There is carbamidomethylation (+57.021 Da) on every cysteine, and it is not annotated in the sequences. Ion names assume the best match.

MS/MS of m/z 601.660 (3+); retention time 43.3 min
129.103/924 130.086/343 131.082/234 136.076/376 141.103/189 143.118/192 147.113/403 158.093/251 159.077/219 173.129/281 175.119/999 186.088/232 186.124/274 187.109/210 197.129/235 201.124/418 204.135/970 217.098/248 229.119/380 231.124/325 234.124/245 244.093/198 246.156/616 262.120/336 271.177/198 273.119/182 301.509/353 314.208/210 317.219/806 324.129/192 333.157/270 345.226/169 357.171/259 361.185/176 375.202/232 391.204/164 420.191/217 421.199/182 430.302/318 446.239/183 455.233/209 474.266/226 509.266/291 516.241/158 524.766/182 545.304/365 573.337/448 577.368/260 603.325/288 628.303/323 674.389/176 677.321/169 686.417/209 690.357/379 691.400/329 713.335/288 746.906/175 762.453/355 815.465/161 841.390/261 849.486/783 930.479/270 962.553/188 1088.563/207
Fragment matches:
204.14 y2
129.10 y1-H2O
317.22 y3
849.49 y8
147.11 y1
762.45 y7
130.09 y1-NH3
262.12 b2
691.40 y6
430.30 y4
509.27 b4-H2O
603.33 y11++
713.34 b6
186.12 y2-H2O
333.16 int. ANF
841.39 b7
577.37 y5
357.17 b6++
234.12 a2
375.20 int. NFL
187.11 y2-NH3
324.13 int. HAD
962.55 y9
446.24 int. ANFL
421.20 b7++
273.12 int. SAN
674.39 y6-NH3
Candidate: FNKHADQLSANFLLGK
Probability: 99%
Monoisotopic mass: 1801.9475 Da
Share of listed intensity explained: 48%
Observed mass: 1801.958 Da
Order taken from the database: F1-N2, K3-A5

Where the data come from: Sample origin: Streptomyces peucetius subsp. caesius. Proteins were cut into peptides with trypsin. Precursors were fragmented using HCD; instrument: Q Exactive HF.